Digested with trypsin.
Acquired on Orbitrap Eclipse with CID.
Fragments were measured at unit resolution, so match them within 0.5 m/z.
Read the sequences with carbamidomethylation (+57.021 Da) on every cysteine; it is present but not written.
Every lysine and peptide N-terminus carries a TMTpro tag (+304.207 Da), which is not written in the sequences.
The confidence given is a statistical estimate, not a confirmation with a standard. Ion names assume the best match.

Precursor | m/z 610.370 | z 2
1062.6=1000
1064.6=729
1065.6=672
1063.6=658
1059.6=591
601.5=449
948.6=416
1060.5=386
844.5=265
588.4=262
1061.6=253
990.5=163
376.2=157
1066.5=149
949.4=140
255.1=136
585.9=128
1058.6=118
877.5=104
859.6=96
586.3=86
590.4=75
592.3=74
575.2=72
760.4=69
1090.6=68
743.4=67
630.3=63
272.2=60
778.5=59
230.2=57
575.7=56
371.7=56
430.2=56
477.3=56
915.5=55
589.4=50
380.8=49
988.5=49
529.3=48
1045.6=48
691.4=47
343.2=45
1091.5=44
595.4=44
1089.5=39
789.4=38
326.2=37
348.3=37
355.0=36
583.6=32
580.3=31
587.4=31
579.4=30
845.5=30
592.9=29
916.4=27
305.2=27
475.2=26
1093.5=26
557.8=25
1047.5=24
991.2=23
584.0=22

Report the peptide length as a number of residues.
9 amino acid residues.

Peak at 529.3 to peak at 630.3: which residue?
A difference of 101.0 is observed; it matches threonine (T), residue mass 101.0.

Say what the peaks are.
y2 +PR = 272.2, y3 +A = 343.2, y5 +SV = 529.3, y6 +T = 630.3, y7 +L = 743.4, y8 +T = 844.5, b1 +A = 376.2, b2 +T = 477.3, b3 +L = 590.4, b4 +T = 691.4, b5 +S = 778.5, b6 +V = 877.5, b7 +A = 948.6, b8 +P = 1045.6, y2-17 = 255.1, y3-17 = 326.2, b5-18 = 760.4, b6-18 = 859.6, a1 = 348.3, parent-18^2 = 601.5, y8 iso1 = 845.5

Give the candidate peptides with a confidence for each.
ATLTSVAPR, probability 99%

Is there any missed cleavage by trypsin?
There are none.